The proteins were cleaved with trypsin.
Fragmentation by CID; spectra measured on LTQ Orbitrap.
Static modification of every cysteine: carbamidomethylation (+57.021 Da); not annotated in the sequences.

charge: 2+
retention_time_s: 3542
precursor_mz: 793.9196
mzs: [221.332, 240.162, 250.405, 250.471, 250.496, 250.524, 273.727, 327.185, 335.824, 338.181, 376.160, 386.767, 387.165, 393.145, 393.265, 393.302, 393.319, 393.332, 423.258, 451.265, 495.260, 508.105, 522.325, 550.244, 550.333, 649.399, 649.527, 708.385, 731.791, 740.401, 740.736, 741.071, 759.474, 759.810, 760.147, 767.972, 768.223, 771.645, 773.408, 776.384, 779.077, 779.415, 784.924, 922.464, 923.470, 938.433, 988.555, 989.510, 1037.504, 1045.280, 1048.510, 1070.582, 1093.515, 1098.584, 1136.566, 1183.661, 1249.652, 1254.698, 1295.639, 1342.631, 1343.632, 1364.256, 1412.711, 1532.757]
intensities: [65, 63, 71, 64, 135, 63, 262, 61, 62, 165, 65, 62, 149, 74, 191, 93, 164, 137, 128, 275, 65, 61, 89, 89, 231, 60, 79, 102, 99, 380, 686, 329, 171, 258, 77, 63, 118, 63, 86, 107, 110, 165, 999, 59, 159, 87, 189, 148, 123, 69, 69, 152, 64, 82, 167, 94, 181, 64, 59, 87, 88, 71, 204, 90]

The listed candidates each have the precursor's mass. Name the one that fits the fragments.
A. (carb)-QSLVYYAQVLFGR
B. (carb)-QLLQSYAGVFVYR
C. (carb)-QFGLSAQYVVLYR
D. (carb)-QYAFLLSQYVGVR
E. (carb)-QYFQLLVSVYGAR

Final answer: C, (carb)-QFGLSAQYVVLYR. Compare the matched b and y ions: 2 for A, 6 for B, 12 for C, 3 for D and 2 for E.

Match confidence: 0.90
Annotation:
  338.181 y2
  451.265 y3
  550.333 y4
  649.399 y5
  1098.584 y9
  708.385 y12^2
  376.160 b3
  938.433 b8
  1037.504 b9
  1136.566 b10
  1249.652 b11
  1412.711 b12